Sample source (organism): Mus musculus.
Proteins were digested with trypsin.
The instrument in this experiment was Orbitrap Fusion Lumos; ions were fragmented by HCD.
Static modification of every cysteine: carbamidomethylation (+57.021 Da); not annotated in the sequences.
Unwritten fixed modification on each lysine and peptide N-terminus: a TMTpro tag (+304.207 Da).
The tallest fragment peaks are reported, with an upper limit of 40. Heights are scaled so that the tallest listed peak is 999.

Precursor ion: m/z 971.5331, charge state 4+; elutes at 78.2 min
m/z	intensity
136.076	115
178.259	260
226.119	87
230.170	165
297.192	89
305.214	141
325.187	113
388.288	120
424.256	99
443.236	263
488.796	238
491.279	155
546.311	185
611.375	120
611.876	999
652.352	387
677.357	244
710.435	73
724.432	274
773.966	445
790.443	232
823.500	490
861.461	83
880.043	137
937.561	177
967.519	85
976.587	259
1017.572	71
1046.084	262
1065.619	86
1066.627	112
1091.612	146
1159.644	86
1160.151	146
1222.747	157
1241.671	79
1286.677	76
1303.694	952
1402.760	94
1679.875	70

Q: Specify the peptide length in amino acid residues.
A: Peptide length = 27 residues.

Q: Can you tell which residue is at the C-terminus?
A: Arginine, R.

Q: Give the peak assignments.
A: 443.236 -> y(4); 976.587 -> y(6); 488.796 -> y(6)^2; 1091.612 -> y(7); 546.311 -> y(7)^2; 1303.694 -> y(9); 652.352 -> y(9)^2; 1402.760 -> y(10); 1679.875 -> y(12); 491.279 -> b(2); 677.357 -> b(3); 790.443 -> b(4); 1222.747 -> b(5); 611.876 -> b(5)^2; 724.432 -> b(8)^2; 773.966 -> b(9)^2; 823.500 -> b(10)^2; 880.043 -> b(11)^2; 937.561 -> b(12)^2; 1017.572 -> b(13)^2; 1046.084 -> b(14)^2; 1159.644 -> b(16)^2; 1286.677 -> y(9)-NH3; 226.119 -> int(PGA); 325.187 -> int(PGAV); 424.256 -> int(PGAVV); 861.461 -> int(PDDTK); 136.076 -> Imm-Y; 305.214 -> intact tag; 1160.151 -> b(16)^2+i

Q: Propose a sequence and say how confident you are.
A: GEWIKPGAVVIDCGINYVPDDTKPNGR, almost certain, 99%

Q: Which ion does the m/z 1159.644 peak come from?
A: You are looking at b(16)^2 at m/z 1159.644, which corresponds to the first 16 residues (GEWIKPGAVVIDCGIN), charge 2+.

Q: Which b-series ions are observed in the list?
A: b2, b3, b4, b5, b8, b9, b10, b11, b12, b13, b14 and b16.